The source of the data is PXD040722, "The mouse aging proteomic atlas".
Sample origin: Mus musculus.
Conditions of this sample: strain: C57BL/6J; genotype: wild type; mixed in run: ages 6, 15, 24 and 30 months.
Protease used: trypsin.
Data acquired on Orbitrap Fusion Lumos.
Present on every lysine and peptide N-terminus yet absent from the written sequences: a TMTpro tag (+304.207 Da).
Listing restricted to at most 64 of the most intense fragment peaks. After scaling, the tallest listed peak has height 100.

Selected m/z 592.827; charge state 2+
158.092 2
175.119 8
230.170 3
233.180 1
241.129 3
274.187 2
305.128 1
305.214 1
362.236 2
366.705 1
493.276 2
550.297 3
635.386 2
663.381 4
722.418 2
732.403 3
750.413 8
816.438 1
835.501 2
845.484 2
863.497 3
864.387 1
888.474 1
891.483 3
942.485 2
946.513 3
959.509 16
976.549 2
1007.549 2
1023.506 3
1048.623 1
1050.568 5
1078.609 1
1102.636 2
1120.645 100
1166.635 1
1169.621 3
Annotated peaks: y1 at 175.119 | b1 at 362.236 | b2 at 493.276 | b3 at 550.297 | b4 at 663.381 | b5 at 750.413 | b6 at 863.497 | y1-NH3 at 158.092 | y2-NH3 at 305.128 | b5-H2O at 732.403 | b6-H2O at 845.484 | a4 at 635.386 | a5 at 722.418 | a6 at 835.501 | tag ion at 305.214
Putative IDs:
1. GMGLSLM[Oxidation]R	0.99
Matched intensity: 22% | Bonds covered: 7 of 7 | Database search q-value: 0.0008 | Taxon: Mus musculus | Neutral mass: 1183.639 Da